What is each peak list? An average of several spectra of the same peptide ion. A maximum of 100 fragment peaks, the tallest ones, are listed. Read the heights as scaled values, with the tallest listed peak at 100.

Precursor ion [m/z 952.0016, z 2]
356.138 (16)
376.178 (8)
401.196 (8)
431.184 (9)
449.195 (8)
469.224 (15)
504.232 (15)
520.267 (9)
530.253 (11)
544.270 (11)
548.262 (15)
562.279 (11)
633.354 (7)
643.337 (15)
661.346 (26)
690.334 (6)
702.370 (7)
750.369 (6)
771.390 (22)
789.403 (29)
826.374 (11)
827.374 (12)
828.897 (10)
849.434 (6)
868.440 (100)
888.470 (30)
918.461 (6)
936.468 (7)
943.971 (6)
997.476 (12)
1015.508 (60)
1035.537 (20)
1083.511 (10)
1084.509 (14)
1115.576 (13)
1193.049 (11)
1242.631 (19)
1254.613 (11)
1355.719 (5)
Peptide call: VSVDFIQVFPPAVGAGGDK
Estimated confidence: very high, 99%
PTMs: none
Elemental formula: C88H135N21O26
Theoretical neutral mass: 1901.9887 Da
Matched intensity: 66%
Backbone bonds with an ion: 9 of 18
Order not shown by the fragments: V1-D4, P11-V13, G14-A15, G16-K19
Assigned peaks: [(376.178, "y4"), (504.232, "y6"), (771.390, "y9"), (868.440, "y10"), (1015.508, "y11"), (1242.631, "y13"), (1355.719, "y14"), (401.196, "b4"), (548.262, "b5"), (661.346, "b6"), (789.403, "b7"), (888.470, "b8"), (1035.537, "b9"), (530.253, "b5-H2O"), (643.337, "b6-H2O"), (520.267, "a5"), (633.354, "a6"), (449.195, "int SVDF")]

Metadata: This sample is of Zea mays origin. The fragments were produced by CID.